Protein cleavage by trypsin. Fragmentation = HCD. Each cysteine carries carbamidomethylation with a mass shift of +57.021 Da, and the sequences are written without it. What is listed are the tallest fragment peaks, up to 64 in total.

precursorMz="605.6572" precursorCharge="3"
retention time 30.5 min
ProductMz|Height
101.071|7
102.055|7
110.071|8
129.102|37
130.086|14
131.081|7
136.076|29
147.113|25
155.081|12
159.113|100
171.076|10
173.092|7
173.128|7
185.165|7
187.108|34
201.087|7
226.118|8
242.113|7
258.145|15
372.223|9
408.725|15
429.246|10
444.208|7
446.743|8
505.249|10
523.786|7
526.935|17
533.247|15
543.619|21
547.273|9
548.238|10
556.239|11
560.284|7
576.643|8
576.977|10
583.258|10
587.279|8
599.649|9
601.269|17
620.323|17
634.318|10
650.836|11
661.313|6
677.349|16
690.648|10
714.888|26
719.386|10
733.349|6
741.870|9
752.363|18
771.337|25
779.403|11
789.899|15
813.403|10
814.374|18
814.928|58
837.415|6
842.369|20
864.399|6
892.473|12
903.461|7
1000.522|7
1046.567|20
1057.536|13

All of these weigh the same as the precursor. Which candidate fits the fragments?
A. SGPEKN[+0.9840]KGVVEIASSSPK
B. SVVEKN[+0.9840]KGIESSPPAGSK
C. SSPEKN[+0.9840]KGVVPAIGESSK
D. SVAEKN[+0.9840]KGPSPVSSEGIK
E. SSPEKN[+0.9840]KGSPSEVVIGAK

SVAEKN[+0.9840]KGPSPVSSEGIK, choice D. The b and y ion matches total 3 for A, 3 for B, 2 for C, 14 for D and 1 for E.

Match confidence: 0.90
Explained peaks: 102.055: immonium E | 129.102: y1-H2O | 130.086: y1-NH3 | 147.113: y1 | 159.113: y3²⁺ | 187.108: b2 | 242.113: int. GPS | 258.145: b3 | 372.223: int. KN[+0.9840]K | 408.725: y8²⁺ | 429.246: int. KN[+0.9840]KG | 444.208: int. AEKN[+0.9840] | 543.619: y16³⁺ | 576.643: y17³⁺ | 576.977: y17³⁺ iso1 | 599.649: precursor-H2O³⁺ | 620.323: y6 | 650.836: y13²⁺ | 714.888: y14²⁺ | 719.386: y7 | 779.403: y15²⁺ | 814.928: y16²⁺ | 903.461: y9 | 1000.522: y10 | 1057.536: y11